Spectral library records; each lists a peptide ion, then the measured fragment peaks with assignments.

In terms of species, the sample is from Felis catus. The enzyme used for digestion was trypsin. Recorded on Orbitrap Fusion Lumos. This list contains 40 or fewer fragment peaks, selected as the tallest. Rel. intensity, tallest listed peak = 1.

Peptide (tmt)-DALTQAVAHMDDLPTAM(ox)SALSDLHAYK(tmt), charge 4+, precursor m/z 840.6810
749.365 -> I=1.000 [b12++]
110.071 -> I=0.991 [immonium H]
610.377 -> I=0.902 [y3]
805.905 -> I=0.880 [b13++]
999.567 -> I=0.804 [b8]
829.462 -> I=0.763 [b6]
539.339 -> I=0.755 [y2]
747.435 -> I=0.614 [y4]
928.530 -> I=0.597 [b7]
376.276 -> I=0.499 [y1]
374.221 -> I=0.411 [y4++]
758.425 -> I=0.362 [b5]
178.238 -> I=0.313
1062.581 -> I=0.272 [y7]
860.519 -> I=0.271 [y5]
230.170 -> I=0.268 [cleaved tag]
529.319 -> I=0.265 [b3]
568.816 -> I=0.261 [b9++]
843.955 -> I=0.240
415.235 -> I=0.203
209.103 -> I=0.192 [int AH]
1175.661 -> I=0.181 [y8]
791.908 -> I=0.177
905.454 -> I=0.174
770.462 -> I=0.174
634.336 -> I=0.171 [b10++]
630.368 -> I=0.161 [b4]
692.353 -> I=0.149 [b11++ iso1]
843.457 -> I=0.146
691.852 -> I=0.145 [b11++]
499.161 -> I=0.143 [int HMDD]
975.547 -> I=0.142 [y6]
306.682 -> I=0.137
895.949 -> I=0.131 [b15-H2O++]
1497.720 -> I=0.131 [b12]
932.501 -> I=0.129
875.961 -> I=0.122
464.770 -> I=0.121
940.482 -> I=0.116 [b16++]
819.996 -> I=0.115
Match confidence: secure

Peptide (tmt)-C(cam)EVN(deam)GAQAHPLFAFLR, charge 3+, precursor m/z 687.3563
659.418 -> I=1.000
558.371 -> I=0.464
863.513 -> I=0.216 [y7]
557.369 -> I=0.170
230.170 -> I=0.152 [cleaved tag]
574.304 -> I=0.128
343.255 -> I=0.127
444.329 -> I=0.115
443.326 -> I=0.096
110.071 -> I=0.088 [immonium H]
989.454 -> I=0.069 [b7]
442.323 -> I=0.069
1060.490 -> I=0.059 [b8]
556.366 -> I=0.057
643.424 -> I=0.056
790.359 -> I=0.054 [b5]
530.376 -> I=0.054
315.259 -> I=0.052
861.397 -> I=0.047 [b6]
658.415 -> I=0.046
733.339 -> I=0.046 [b4]
148.244 -> I=0.036
588.352 -> I=0.028
175.119 -> I=0.028 [y1]
653.378 -> I=0.027 [y5]
657.412 -> I=0.026
376.276 -> I=0.025
148.253 -> I=0.023
148.226 -> I=0.021
616.349 -> I=0.021
546.310 -> I=0.020
833.403 -> I=0.019 [a6]
1000.569 -> I=0.018 [y8]
519.242 -> I=0.018 [b2]
120.081 -> I=0.018 [immonium F]
416.334 -> I=0.018
415.331 -> I=0.017
460.261 -> I=0.016
101.071 -> I=0.015 [immonium Q]
766.459 -> I=0.015 [y6]
Match confidence: secure

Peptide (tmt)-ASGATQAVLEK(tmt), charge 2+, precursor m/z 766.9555
230.170 -> I=1.000 [cleaved tag]
376.276 -> I=0.720 [y1]
816.442 -> I=0.558 [b7]
915.509 -> I=0.530 [b8]
618.403 -> I=0.442 [y3]
1377.788 -> I=0.432
745.405 -> I=0.416 [b6]
1375.776 -> I=0.327
1157.637 -> I=0.294 [b10]
301.207 -> I=0.293 [b1]
1190.546 -> I=0.263
717.472 -> I=0.259 [y4]
178.237 -> I=0.256
757.952 -> I=0.250 [parent-H2O++]
516.299 -> I=0.234 [b4]
788.511 -> I=0.231 [y5]
1017.616 -> I=0.230 [y7]
505.319 -> I=0.229 [y2]
273.212 -> I=0.219 [a1]
1232.699 -> I=0.217 [y10]
388.240 -> I=0.180 [b2]
1028.589 -> I=0.178 [b9]
1374.780 -> I=0.167
1145.671 -> I=0.162 [y9]
617.344 -> I=0.148 [b5]
343.255 -> I=0.128
110.071 -> I=0.118
1303.747 -> I=0.115
488.303 -> I=0.109 [a4]
1077.454 -> I=0.101
175.118 -> I=0.099
315.259 -> I=0.096
887.519 -> I=0.081 [a8]
456.338 -> I=0.078
1098.586 -> I=0.076
283.168 -> I=0.072
734.919 -> I=0.070
717.407 -> I=0.069 [a6]
509.077 -> I=0.069
176.159 -> I=0.067
Match confidence: secure

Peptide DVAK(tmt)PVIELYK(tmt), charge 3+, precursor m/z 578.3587
431.289 -> I=1.000
230.169 -> I=0.919 [cleaved tag]
376.275 -> I=0.902 [y1]
550.361 -> I=0.787
539.338 -> I=0.730 [y2]
643.396 -> I=0.658 [b4]
430.285 -> I=0.534
781.463 -> I=0.505 [y4]
652.421 -> I=0.473 [y3]
187.107 -> I=0.400 [a2]
429.301 -> I=0.398
197.128 -> I=0.364
894.546 -> I=0.311 [y5]
683.418 -> I=0.302
169.133 -> I=0.280
546.265 -> I=0.279
1090.665 -> I=0.252 [y7]
215.102 -> I=0.219 [b2]
201.122 -> I=0.176
403.293 -> I=0.174
615.401 -> I=0.173 [a4]
536.305 -> I=0.171
317.201 -> I=0.165
110.071 -> I=0.160
386.259 -> I=0.159
243.133 -> I=0.157
783.375 -> I=0.146
839.515 -> I=0.140 [b6]
402.290 -> I=0.135
136.075 -> I=0.135 [immonium Y]
668.346 -> I=0.127
937.436 -> I=0.119
248.180 -> I=0.116
439.254 -> I=0.108 [int PVIE]
155.081 -> I=0.103
120.080 -> I=0.102
420.262 -> I=0.099 [b6++]
473.281 -> I=0.097
528.369 -> I=0.096 [int VAK(tmt)]
457.296 -> I=0.096
Match confidence: secure

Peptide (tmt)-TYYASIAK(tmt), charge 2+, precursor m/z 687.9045
230.169 -> I=1.000 [cleaved tag]
376.275 -> I=0.671 [y1]
1217.675 -> I=0.581
1216.672 -> I=0.455
1220.680 -> I=0.317
331.217 -> I=0.276 [b1]
447.311 -> I=0.270 [y2]
718.463 -> I=0.242 [y5]
655.847 -> I=0.234
815.413 -> I=0.218 [b5]
458.280 -> I=0.205
1145.640 -> I=0.192
728.381 -> I=0.175 [b4]
110.071 -> I=0.172
928.488 -> I=0.170 [b6]
529.318 -> I=0.170
647.428 -> I=0.164 [y4]
1032.552 -> I=0.151
678.901 -> I=0.149 [parent-H2O++]
999.533 -> I=0.134 [b7]
175.118 -> I=0.121
1044.590 -> I=0.119 [y7]
631.287 -> I=0.118
600.394 -> I=0.113
881.520 -> I=0.112 [y6]
657.339 -> I=0.112 [b3]
546.963 -> I=0.111
544.365 -> I=0.111
136.075 -> I=0.109 [immonium Y]
494.279 -> I=0.107 [b2]
466.284 -> I=0.105 [a2]
248.180 -> I=0.104
880.000 -> I=0.101
237.122 -> I=0.101
474.050 -> I=0.100
188.159 -> I=0.099
597.717 -> I=0.095
133.043 -> I=0.091
528.073 -> I=0.090
176.159 -> I=0.090
Match confidence: secure